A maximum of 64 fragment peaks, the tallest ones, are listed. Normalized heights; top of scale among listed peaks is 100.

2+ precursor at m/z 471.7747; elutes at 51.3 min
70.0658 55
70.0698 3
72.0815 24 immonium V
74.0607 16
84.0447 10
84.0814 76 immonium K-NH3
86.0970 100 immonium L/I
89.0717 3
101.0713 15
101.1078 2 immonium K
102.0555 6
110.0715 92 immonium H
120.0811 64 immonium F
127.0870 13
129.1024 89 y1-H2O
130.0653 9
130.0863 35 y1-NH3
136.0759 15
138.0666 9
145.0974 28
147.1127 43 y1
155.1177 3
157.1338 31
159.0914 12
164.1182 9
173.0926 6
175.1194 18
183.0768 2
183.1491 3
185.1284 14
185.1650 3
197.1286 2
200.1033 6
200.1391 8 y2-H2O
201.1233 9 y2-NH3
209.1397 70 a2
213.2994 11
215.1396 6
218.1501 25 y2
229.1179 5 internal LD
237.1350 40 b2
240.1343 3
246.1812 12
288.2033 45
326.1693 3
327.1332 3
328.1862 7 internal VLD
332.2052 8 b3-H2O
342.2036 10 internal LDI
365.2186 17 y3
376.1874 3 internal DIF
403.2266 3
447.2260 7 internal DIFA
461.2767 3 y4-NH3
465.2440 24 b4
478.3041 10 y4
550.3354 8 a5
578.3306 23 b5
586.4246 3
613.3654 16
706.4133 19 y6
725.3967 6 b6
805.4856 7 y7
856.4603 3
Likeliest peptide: HVLDIFAK
Estimated probability: 99%
Chemical formula: C45H71N11O11
Calculated monoisotopic mass: 941.5335 Da
Backbone bonds with an ion: 6 of 7
Protein: Aminotransferase class I/classII large domain-containing protein (DPMN_152896, A0A9D4FMR8)
Observed mass: 941.535 Da

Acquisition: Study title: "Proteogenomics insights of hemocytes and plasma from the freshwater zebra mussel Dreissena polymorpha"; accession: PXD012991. Source organism: Dreissena polymorpha. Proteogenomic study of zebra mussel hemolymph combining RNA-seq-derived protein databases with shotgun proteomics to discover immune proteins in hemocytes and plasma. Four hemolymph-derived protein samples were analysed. The digestion used trypsin. Mass spectrometer: Q Exactive.